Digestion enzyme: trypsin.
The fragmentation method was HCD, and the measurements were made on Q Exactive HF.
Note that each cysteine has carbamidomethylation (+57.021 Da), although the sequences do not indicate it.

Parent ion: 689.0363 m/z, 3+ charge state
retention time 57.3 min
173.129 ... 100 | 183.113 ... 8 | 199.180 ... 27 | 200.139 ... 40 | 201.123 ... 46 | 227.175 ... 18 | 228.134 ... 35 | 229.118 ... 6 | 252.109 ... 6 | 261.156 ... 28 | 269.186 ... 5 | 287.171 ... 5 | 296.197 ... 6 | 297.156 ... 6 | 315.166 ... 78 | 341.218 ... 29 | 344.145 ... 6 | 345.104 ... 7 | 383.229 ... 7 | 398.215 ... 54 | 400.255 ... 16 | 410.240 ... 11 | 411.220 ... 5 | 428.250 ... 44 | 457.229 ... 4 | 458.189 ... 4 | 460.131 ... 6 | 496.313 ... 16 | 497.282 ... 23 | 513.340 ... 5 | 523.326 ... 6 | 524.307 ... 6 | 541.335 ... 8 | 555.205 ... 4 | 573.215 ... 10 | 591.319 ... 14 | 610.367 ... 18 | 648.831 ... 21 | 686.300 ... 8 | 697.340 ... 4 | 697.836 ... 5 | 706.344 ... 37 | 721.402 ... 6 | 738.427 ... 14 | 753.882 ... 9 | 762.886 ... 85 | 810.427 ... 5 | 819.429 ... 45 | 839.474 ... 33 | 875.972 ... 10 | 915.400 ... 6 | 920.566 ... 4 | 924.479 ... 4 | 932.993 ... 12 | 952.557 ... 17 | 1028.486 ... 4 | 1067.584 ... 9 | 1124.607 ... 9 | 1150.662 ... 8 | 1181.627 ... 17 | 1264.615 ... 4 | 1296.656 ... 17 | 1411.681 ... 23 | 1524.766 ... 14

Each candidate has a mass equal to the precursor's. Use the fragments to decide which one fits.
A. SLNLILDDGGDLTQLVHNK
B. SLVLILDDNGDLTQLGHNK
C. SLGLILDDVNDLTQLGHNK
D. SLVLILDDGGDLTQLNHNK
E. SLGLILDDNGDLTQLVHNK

Option A.

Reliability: 99%
Fragment assignments:
173.129	a2
183.113	b2-H2O
199.180	LI-CO internal
200.139	LN-CO internal
201.123	b2
227.175	LI internal
228.134	LN internal
229.118	LD internal
252.109	HN internal
261.156	y2
287.171	a3
297.156	b3-H2O
315.166	b3
341.218	LNL internal
344.145	LDD internal
345.104	DDGG internal
398.215	y3
400.255	a4
410.240	b4-H2O
411.220	b4-NH3
428.250	b4
457.229	ILDD internal
497.282	y4
513.340	a5
523.326	b5-H2O
524.307	b5-NH3
541.335	b5
591.319	y11^2
610.367	y5
648.831	y12^2
697.340	y13-H2O^2
697.836	y13-NH3^2
706.344	y13^2
721.402	y6-NH3
738.427	y6
753.882	y14-H2O^2
762.886	y14^2
810.427	y15-H2O^2
819.429	y15^2
839.474	y7
875.972	y16^2
932.993	y17^2
952.557	y8
1067.584	y9
1124.607	y10
1181.627	y11
1296.656	y12
1411.681	y13
1524.766	y14